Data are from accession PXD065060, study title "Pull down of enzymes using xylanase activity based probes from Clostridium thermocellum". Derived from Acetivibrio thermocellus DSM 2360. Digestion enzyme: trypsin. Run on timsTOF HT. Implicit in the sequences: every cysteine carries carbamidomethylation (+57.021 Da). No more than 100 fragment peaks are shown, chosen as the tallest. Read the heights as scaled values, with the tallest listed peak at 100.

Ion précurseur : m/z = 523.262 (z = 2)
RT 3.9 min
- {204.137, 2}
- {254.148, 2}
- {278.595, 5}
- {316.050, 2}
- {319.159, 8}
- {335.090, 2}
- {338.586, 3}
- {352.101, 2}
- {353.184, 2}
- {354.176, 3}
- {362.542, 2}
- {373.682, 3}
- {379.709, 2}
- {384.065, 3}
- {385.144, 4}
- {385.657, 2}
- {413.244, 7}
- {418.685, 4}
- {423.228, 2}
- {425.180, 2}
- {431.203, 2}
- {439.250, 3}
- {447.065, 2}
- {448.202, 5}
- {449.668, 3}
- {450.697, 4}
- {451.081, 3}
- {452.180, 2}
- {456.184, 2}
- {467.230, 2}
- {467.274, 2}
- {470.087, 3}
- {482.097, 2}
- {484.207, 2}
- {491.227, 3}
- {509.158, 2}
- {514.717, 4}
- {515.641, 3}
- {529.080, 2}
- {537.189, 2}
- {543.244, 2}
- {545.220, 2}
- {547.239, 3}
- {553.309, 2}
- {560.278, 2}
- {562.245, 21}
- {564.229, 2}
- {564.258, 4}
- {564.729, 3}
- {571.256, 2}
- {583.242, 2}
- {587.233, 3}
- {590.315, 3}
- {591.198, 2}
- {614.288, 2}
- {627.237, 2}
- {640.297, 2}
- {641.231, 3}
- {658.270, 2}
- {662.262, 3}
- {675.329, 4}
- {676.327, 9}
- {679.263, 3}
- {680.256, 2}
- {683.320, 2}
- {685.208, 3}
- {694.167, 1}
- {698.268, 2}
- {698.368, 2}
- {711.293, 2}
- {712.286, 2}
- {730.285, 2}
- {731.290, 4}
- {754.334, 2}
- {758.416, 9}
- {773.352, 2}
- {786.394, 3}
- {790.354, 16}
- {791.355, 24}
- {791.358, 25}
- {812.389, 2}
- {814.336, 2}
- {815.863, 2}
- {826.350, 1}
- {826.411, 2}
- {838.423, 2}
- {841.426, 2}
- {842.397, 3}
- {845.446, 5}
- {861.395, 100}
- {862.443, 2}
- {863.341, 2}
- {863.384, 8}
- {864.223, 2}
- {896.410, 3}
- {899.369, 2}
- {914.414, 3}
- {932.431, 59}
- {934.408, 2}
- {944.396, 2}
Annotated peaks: 204.137 -> y2 +GK; 319.159 -> y3 +D; 448.202 -> y4 +E; 562.245 -> y5 +N; 675.329 -> y6 +L; 790.354 -> y7 +D; 861.395 -> y8 +A; 431.203 -> y8(2+); 932.431 -> y9 +A; 842.397 -> b8; 545.220 -> y5-NH3; 914.414 -> y9-H2O; 353.184 -> b4-H2O
Candidates, best first: {"IAADLNEDGK": 0.99}
Mods: none
Elemental formula: C43H72N12O18
Calculated mass: 1044.5088 Da
Intensity explained: 45%
Backbone bonds with an ion: 8 of 9
Protein match: Beta-xylanase (Cthe_1838, A3DGI0)
Observed mass: 1044.509 Da
Order not fixed by the main ion series: G9-K10